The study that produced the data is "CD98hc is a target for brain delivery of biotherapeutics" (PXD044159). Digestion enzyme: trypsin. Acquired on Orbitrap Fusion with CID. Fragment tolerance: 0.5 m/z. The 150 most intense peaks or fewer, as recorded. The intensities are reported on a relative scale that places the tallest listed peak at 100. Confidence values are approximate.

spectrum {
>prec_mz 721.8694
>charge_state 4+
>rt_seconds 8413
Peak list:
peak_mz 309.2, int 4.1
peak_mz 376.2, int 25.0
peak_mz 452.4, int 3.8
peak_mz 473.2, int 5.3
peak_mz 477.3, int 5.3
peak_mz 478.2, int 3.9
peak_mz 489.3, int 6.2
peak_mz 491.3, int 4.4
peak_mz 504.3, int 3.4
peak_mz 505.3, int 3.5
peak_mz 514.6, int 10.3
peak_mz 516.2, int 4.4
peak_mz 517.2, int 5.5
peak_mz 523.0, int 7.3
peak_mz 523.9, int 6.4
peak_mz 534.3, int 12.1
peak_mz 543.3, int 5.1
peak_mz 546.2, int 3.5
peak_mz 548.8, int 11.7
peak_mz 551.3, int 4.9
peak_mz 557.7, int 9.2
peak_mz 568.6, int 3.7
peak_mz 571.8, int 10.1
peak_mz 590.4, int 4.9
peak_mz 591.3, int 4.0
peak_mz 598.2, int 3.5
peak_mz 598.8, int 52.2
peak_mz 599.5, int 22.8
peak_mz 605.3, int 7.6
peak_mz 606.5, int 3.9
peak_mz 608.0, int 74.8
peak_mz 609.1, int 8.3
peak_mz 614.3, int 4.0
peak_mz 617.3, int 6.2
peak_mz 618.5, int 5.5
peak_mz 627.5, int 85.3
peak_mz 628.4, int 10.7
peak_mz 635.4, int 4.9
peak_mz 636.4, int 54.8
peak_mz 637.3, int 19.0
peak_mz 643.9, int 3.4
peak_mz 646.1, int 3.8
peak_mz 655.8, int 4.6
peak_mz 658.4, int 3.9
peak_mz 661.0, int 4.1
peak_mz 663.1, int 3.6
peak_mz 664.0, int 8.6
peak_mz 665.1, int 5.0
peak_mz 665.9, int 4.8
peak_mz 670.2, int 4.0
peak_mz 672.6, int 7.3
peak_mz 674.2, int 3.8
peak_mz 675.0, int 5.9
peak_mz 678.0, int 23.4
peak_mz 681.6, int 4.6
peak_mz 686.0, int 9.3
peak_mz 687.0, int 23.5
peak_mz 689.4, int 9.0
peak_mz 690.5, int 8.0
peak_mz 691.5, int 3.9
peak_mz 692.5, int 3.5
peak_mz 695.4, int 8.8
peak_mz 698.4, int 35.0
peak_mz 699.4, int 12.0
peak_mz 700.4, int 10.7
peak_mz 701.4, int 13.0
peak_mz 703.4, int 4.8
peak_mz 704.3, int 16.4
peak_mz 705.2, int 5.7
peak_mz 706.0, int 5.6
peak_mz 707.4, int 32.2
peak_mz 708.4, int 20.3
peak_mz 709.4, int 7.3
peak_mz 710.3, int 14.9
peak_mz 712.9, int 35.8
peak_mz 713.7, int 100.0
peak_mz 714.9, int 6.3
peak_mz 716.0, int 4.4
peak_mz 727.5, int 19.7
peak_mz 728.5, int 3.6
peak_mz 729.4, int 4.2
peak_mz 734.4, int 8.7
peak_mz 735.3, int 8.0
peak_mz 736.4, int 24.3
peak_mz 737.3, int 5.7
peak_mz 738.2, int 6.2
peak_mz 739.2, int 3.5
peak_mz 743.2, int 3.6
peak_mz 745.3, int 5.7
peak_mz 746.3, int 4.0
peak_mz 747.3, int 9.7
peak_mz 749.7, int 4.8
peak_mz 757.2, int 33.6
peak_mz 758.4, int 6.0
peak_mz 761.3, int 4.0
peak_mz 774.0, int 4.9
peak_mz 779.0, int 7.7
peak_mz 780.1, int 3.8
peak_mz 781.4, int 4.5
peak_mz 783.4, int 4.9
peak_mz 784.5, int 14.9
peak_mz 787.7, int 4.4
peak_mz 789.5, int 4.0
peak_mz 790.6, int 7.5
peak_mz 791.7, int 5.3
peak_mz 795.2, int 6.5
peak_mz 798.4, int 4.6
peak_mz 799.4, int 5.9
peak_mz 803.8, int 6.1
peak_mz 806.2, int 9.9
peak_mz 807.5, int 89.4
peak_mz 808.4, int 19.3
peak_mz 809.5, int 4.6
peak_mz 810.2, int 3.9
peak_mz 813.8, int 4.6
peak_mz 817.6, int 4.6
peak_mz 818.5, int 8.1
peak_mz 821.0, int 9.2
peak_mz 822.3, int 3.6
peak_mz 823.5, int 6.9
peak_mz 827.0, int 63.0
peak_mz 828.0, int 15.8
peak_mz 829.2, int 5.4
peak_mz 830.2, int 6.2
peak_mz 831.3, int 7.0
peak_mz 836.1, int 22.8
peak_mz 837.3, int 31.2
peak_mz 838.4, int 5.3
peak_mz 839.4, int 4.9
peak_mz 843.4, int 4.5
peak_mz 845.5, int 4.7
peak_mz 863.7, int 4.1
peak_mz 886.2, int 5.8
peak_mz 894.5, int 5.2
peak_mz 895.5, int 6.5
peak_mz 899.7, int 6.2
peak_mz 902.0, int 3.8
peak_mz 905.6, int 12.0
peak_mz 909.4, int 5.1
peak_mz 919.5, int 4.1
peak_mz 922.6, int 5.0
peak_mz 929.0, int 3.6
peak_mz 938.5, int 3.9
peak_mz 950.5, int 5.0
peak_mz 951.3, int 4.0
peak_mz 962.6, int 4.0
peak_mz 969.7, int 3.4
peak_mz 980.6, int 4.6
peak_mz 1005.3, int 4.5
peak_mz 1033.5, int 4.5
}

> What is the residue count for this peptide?
It contains 26 residues.

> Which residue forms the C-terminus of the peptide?
Lysine, K.

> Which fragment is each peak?
* 376.2 = y1 +K(tmt)
* 534.3 = y3 +GT
* 734.4 = y5 +EA
* 608.0 = y10^2
* 636.4 = y11^2 +G
* 687.0 = y12^2 +T
* 736.4 = y13^2 +V
* 707.4 = b13^2
* 757.2 = b14^2 +V
* 807.5 = b15^2 +T
* 836.1 = b16^2 +G
* 698.4 = b13-H2O^2
* 827.0 = b16-H2O^2

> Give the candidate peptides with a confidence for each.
{"NYEASVDSLTFSVVTGPAPSQEAGTK(tmt)": "99%"}